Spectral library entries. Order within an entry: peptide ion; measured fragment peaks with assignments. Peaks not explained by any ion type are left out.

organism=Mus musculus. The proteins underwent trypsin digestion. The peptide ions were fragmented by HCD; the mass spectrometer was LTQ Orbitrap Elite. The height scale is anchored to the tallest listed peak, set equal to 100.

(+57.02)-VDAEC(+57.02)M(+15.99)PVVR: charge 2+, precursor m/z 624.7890
129.102 100 a1
175.118 30 y1
244.130 28 a2
272.123 87 b2
274.187 14 y2
343.160 49 b3
389.189 12 y6²⁺
470.308 38 y4
472.205 26 b4
615.782 40 precursor-H2O²⁺
617.344 24 y5
777.372 49 y6
906.417 46 y7
977.453 75 y8
1092.485 28 y9
Confidence: 90%